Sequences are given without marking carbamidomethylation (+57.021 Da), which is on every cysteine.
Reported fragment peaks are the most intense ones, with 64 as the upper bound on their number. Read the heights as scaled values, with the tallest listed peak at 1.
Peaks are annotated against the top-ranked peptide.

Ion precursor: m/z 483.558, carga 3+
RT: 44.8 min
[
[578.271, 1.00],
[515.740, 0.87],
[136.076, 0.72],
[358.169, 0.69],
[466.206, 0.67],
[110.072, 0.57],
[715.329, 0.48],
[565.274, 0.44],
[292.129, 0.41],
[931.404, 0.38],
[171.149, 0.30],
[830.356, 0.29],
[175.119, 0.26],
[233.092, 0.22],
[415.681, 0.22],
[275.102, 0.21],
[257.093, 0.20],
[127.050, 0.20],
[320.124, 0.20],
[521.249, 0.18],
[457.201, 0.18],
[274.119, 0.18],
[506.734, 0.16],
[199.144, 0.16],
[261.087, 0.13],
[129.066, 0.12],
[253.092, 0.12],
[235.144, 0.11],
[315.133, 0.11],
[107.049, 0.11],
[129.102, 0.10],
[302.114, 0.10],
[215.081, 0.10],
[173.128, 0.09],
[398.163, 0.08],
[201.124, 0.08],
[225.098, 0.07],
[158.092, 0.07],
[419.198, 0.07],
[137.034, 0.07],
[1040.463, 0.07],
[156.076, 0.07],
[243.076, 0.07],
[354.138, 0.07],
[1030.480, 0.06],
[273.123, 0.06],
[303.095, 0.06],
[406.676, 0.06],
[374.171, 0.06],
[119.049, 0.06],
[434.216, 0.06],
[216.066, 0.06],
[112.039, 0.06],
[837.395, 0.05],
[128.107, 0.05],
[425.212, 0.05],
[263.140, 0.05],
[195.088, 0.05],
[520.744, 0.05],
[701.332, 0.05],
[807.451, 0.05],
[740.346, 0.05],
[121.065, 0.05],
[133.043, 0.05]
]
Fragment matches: 578.271 (y5), 515.740 (y9^2+), 136.076 (immonium Y), 358.169 (y6^2+), 466.206 (y8^2+), 110.072 (immonium H), 715.329 (y6), 565.274 (y10^2+), 292.129 (a2), 931.404 (y8), 171.149 (int. VV-CO), 830.356 (y7), 175.119 (y1), 415.681 (y7^2+), 320.124 (b2), 521.249 (y4), 457.201 (y8-H2O^2+), 506.734 (y9-H2O^2+), 199.144 (int. VV), 129.066 (a1), 253.092 (int. DH), 235.144 (int. YV-CO), 302.114 (b2-H2O), 173.128 (int. VT-CO), 201.124 (int. VT), 225.098 (int. DH-CO), 158.092 (y1-NH3), 354.138 (int. TDH), 1030.480 (y9), 303.095 (b2-NH3), 406.676 (y7-H2O^2+), 434.216 (y3), 263.140 (int. YV), 195.088 (int. HG), 133.043 (immonium C(cam))
ID: [+42.0106]-NYVVTDHGSCVR, near certain
PTMs: acetylation on the N-terminus
Calculated mass: 1447.6514 Da
Share of listed intensity explained: 78%
Measured neutral mass: 1447.652 Da
Order not shown by the fragments: N1-Y2, C10-V11

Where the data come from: The sample under study is from Homo sapiens. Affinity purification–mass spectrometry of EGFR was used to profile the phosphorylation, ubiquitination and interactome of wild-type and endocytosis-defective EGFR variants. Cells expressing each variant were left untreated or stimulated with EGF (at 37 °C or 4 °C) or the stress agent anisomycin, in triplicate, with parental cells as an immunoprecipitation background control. Digestion of the proteins employed trypsin. The fragmentation method was HCD.